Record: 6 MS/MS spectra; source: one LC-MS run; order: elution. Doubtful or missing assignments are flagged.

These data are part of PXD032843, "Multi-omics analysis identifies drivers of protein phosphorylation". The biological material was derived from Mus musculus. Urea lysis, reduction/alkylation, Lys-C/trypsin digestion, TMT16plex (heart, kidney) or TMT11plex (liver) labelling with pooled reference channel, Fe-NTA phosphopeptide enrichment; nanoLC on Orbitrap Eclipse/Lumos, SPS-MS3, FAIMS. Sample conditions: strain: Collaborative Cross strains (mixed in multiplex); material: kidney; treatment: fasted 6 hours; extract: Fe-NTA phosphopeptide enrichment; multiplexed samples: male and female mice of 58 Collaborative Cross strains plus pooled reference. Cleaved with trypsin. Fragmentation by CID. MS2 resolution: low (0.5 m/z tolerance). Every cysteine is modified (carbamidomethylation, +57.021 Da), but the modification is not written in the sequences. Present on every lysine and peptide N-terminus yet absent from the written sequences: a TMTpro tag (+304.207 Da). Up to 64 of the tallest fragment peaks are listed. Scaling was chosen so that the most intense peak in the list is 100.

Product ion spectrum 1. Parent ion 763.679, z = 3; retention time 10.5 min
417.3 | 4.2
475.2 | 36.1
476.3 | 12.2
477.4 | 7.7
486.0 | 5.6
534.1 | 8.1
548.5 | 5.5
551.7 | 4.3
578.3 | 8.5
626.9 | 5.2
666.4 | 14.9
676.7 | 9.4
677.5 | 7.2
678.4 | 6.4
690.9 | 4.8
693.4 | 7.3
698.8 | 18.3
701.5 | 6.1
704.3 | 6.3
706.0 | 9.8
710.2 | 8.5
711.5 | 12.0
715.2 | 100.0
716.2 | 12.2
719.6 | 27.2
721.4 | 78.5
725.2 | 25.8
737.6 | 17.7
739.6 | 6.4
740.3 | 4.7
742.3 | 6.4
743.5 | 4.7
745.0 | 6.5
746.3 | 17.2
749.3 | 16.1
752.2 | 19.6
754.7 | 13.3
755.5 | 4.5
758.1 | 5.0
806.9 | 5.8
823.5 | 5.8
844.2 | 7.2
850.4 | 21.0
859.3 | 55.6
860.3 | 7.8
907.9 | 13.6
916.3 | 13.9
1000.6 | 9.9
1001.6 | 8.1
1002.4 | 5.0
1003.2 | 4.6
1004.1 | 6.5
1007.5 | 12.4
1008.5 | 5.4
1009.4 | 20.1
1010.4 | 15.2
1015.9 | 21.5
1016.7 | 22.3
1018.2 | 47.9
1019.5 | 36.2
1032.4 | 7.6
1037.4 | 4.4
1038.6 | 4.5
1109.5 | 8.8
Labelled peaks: 475.2 = y3; 1037.4 = y9; 626.9 = b8^2+; 698.8 = b10^2+; 742.3 = b11^2+; 806.9 = b12^2+; 850.4 = b13^2+; 907.9 = b14^2+; 704.3 = b4-98; 417.3 = b5-98^2+; 486.0 = b6-98^2+; 693.4 = b11-98^2+; 859.3 = b14-98^2+; 916.3 = b15-98^2+; 476.3 = y3 isotope
Proposed peptide: SS(ph)SREHLASGSESDNWR
P(correct): 40%
Next best: SSS(ph)REHLASGSESDNWR [40%]; S(ph)SSREHLASGSESDNWR [15%]
Organism: Mus musculus

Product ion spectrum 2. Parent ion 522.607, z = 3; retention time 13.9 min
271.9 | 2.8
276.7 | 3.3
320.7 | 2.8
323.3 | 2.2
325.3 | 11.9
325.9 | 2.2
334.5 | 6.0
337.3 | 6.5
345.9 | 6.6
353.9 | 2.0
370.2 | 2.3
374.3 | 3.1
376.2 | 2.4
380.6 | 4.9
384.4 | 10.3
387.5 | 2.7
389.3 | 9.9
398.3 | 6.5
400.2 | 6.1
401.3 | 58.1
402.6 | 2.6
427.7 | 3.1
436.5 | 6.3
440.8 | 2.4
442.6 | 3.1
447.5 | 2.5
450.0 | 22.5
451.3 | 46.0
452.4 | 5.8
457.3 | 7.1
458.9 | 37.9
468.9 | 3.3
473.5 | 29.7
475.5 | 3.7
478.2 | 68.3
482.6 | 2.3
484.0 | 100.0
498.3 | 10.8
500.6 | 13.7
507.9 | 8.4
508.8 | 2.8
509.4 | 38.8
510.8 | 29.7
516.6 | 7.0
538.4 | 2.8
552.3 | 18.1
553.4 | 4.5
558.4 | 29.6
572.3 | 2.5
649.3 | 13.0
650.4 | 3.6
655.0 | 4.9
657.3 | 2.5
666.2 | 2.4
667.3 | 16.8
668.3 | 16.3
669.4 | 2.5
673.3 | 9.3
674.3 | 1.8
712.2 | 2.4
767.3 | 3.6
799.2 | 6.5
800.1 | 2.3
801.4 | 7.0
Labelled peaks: 451.3 = y1; 552.3 = y2; 667.3 = y3; 376.2 = b1; 507.9 = b6^2+; 558.4 = b7^2+; 649.3 = y3-18; 389.3 = y4-18^2+; 673.3 = b4-98; 801.4 = b5-98; 401.3 = b5-98^2+; 458.9 = b6-98^2+; 509.4 = b7-98^2+; 452.4 = y1 isotope; 553.4 = y2 isotope; 674.3 = b4-98 isotope
Proposed peptide: AVS(ph)EQDTK
P(correct): 99%
Modified residues: phosphorylation on S3
Calculated monoisotopic mass: 1564.7995 Da
Matched intensity: 40%
Backbone bonds with an ion: 4 of 7

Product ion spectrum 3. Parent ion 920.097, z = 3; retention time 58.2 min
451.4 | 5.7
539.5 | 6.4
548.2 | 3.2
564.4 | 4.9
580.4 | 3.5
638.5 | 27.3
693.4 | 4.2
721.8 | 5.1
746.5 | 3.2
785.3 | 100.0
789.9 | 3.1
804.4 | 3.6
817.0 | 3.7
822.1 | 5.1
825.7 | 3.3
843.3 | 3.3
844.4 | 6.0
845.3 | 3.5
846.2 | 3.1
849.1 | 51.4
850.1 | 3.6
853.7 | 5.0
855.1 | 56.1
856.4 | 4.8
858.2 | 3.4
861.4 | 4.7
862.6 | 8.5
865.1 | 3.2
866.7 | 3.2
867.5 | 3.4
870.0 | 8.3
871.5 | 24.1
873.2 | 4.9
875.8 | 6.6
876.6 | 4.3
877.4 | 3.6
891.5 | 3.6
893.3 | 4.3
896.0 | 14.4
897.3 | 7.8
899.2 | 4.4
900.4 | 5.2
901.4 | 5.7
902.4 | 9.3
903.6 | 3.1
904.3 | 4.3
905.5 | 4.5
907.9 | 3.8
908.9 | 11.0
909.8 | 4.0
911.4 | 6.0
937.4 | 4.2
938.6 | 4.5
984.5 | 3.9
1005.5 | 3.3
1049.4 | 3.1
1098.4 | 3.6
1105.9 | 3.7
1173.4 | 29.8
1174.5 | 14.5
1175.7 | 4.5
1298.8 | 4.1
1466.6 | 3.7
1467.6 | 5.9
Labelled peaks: 451.4 = y1; 580.4 = y2; 693.4 = y3; 937.4 = y5; 865.1 = y12^2+; 564.4 = b3; 901.4 = b6; 855.1 = b13^2+; 911.4 = b14^2+; 862.6 = b14-98^2+; 902.4 = b14-18^2+; 984.5 = b16-98^2+; 1105.9 = b18-98^2+
Proposed peptide: GSDAVS(ph)ETSSVS(ph)HIEDLEK
P(correct): 25%
Next best: GSDAVS(ph)ETSS(ph)VSHIEDLEK [15%]; GSDAVSETS(ph)SVS(ph)HIEDLEK [10%]; GSDAVS(ph)ETS(ph)SVSHIEDLEK [10%]

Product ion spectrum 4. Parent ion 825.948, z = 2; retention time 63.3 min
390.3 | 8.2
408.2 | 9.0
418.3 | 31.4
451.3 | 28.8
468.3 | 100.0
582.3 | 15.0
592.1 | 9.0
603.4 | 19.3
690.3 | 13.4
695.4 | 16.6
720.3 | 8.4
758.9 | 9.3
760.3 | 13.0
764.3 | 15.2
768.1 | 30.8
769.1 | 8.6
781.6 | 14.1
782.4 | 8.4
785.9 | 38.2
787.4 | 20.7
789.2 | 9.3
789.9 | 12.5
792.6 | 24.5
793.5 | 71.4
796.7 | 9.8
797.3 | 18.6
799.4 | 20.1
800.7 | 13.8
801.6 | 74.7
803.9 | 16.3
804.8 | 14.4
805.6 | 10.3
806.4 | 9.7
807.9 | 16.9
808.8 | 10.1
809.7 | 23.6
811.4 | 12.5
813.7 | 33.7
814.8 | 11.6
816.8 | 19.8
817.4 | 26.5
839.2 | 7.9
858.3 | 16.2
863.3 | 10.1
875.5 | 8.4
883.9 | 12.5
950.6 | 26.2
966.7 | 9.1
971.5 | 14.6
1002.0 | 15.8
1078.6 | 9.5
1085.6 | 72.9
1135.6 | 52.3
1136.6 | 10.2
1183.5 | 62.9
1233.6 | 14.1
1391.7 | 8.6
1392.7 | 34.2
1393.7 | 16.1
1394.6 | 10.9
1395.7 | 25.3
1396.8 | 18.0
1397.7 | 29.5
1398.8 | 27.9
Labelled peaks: 468.3 = y4; 582.3 = y5; 695.4 = y6; 1233.6 = y11; 418.3 = b1; 603.4 = b3; 690.3 = b4; 1183.5 = b8; 451.3 = y4-17; 950.6 = y9-98; 1078.6 = y10-98; 1135.6 = y11-98; 971.5 = b7-98; 1085.6 = b8-98; 390.3 = a1; 1136.6 = y11-98 isotope
Proposed peptide: LGQSVS(ph)LNPPVR
P(correct): 90%
Next best: LGQS(ph)VSLNPPVR [5%]
Modified residues: phosphorylation on S6
Calculated monoisotopic mass: 1649.8827 Da
Matched intensity: 36%
Backbone bonds with an ion: 6 of 11
Organism: Mus musculus

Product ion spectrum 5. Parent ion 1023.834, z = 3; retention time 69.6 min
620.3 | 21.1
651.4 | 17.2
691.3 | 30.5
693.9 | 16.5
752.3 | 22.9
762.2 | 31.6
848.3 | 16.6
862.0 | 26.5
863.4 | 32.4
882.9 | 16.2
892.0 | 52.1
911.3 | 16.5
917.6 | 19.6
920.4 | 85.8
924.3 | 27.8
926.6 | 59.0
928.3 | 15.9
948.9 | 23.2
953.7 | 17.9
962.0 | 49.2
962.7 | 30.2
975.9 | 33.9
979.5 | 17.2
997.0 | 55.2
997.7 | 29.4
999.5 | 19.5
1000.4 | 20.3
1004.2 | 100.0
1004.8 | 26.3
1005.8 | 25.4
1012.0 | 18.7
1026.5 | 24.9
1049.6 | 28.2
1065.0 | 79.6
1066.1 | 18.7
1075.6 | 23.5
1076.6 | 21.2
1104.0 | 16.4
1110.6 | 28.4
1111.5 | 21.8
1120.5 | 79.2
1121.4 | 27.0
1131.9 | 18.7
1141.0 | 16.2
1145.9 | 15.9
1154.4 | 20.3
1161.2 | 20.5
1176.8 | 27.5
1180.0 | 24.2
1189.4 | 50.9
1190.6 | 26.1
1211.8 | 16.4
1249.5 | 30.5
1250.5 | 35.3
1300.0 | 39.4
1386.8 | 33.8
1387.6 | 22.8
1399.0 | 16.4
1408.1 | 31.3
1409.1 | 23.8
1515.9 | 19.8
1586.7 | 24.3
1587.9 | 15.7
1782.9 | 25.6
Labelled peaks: 620.3 = y6; 691.3 = y7; 762.2 = y8; 863.4 = y9; 920.4 = y10; 1049.6 = y11; 1120.5 = y12; 1249.5 = y13; 1386.8 = y14; 693.9 = y14^2+; 1586.7 = y16; 1782.9 = y18; 892.0 = y18^2+; 948.9 = y19^2+; 1110.6 = y22^2+; 1161.2 = y23^2+; 1300.0 = y25^2+; 911.3 = b13^2+; 975.9 = b14^2+; 1104.0 = b17^2+; 1154.4 = b18^2+; 651.4 = b3-98; 752.3 = b4-98; 862.0 = b13-98^2+; 926.6 = b14-98^2+; 962.0 = b15-98^2+; 1026.5 = b16-98^2+; 1141.0 = b19-98^2+; 1176.8 = b20-98^2+; 1399.0 = b25-98^2+; 1075.6 = b16^2+ or b7-98; 1121.4 = y12 isotope; 1387.6 = y14 isotope; 1587.9 = y16 isotope
Proposed peptide: S(ph)YNTPLLNPVAEHEAEGTAASGTSIR
P(correct): 70%
Next best: SYNT(ph)PLLNPVAEHEAEGTAASGTSIR [30%]
Organism: Mus musculus

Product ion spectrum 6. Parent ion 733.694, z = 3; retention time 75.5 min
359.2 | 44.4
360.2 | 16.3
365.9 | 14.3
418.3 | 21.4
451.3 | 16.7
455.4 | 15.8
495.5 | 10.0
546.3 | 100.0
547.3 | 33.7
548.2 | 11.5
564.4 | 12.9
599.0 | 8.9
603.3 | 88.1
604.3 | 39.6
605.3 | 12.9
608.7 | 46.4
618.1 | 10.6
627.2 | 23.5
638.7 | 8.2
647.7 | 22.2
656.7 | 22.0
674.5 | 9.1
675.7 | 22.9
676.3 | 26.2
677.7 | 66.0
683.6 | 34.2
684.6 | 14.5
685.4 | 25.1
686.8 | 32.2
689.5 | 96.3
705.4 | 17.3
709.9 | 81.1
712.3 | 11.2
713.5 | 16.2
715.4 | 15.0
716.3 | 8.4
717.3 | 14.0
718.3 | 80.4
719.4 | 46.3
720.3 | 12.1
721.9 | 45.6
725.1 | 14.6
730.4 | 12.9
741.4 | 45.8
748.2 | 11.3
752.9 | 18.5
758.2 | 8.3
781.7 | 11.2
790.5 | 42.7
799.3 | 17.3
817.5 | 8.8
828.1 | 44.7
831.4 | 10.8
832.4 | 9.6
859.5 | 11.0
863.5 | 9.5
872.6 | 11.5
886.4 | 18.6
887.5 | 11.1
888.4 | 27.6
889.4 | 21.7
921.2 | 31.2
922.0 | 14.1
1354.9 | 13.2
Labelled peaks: 359.2 = y3; 603.3 = y5; 718.3 = y6; 831.4 = y7; 888.4 = y8; 495.5 = y9^2+; 608.7 = y11^2+; 418.3 = b1; 546.3 = b2; 730.4 = b4; 817.5 = b5; 741.4 = b11^2+; 921.2 = b14^2+; 886.4 = b6-98; 547.3 = b2 isotope; 604.3 = y5 isotope; 719.4 = y6 isotope; 887.5 = b6-98 isotope
Proposed peptide: LQPSSS(ph)PETGLDPFPSR
P(correct): 90%
Modified residues: phosphorylation on S6
Calculated monoisotopic mass: 2198.0581 Da
Matched intensity: 40%
Backbone bonds with an ion: 11 of 16
Organism: Mus musculus